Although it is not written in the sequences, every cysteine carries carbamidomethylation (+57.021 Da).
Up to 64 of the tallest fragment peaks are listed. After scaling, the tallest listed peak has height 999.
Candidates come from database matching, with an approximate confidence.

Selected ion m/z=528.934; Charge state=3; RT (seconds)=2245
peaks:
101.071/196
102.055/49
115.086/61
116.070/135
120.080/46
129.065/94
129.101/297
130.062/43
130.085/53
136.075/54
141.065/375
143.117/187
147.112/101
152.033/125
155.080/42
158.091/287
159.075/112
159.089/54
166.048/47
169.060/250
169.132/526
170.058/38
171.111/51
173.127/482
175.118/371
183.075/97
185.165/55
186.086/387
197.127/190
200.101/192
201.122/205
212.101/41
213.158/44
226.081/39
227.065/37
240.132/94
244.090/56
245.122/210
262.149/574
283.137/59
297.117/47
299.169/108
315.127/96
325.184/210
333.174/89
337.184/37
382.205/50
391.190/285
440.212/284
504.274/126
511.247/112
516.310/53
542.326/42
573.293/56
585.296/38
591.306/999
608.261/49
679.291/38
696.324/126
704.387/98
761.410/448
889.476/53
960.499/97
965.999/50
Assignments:
101.071	imm Q
102.055	imm E
143.117	internal GI-CO
158.091	a2
169.060	b2-NH3
169.132	internal PV-CO
171.111	internal GI
173.127	internal IS-CO
175.118	y1
186.086	b2
197.127	internal PV
200.101	internal AQ
201.122	internal IS
212.101	internal NP
244.090	internal QD
245.122	y2-NH3
262.149	y2
283.137	b3
299.169	internal QGI
315.127	internal QDA
325.184	internal PVQ
382.205	b4
391.190	y3
440.212	internal PVQD
504.274	y4
511.247	internal PVQDA
573.293	y5-H2O
591.306	y5
608.261	b6-NH3
696.324	b7
704.387	y6
761.410	y7
960.499	y9
Candidates:
  ANPVQDAQGISIESR (confident)
Mods: none
Chemical formula: C65H109N21O25
Theoretical neutral mass: 1583.7903 Da
Matched intensity: 75%
Backbone bonds with an ion: 12 of 14
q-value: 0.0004
Protein match: Translation initiation factor IF-2 (infB, Q8CJQ8)
Residues: 701-715
Protein's organism: Streptomyces coelicolor
Residues whose order the peaks leave open: A1-N2, Q5-D6

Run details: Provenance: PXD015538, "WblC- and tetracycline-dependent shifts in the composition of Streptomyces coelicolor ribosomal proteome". The biological source of the sample is Streptomyces coelicolor A3(2). The sample: strain: A3(2); material: 70S ribosome fraction; genotype: wblC deletion mutant; treatment: tetracycline; dose: 0.25 µg/ml; time: 2 h. The proteins underwent trypsin digestion. Fragmentation was carried out by HCD, with Q Exactive as the instrument.